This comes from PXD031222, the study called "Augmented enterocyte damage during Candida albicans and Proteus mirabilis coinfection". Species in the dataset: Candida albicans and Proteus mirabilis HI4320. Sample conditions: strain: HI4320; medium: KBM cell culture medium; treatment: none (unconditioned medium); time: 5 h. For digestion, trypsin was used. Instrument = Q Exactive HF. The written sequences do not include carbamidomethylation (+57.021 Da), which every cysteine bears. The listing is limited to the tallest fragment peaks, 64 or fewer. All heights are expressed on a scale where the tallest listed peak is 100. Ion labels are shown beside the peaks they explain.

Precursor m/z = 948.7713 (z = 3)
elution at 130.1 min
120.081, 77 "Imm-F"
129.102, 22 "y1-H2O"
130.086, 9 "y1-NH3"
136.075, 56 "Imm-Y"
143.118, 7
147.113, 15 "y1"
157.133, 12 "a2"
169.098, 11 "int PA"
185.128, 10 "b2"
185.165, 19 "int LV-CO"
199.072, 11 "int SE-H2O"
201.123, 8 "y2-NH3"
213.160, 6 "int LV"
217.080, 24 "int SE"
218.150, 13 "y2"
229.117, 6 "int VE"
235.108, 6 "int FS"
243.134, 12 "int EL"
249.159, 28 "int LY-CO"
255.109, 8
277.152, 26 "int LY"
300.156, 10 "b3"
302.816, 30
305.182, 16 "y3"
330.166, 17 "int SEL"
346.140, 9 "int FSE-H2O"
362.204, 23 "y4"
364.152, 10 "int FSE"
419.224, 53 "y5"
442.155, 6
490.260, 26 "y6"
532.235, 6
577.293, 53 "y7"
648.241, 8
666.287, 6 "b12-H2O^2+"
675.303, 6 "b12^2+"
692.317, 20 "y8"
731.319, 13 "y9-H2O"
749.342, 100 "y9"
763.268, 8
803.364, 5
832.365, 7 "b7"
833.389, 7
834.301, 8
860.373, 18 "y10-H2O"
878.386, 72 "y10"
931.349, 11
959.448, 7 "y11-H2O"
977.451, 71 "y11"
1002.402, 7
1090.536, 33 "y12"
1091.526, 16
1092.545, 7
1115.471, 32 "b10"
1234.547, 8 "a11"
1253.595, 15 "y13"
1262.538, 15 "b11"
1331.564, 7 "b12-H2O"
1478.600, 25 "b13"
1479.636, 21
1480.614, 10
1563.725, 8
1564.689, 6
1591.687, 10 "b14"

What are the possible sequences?
LADCSERDPAFSELYLVEGDSAGGSAK 99%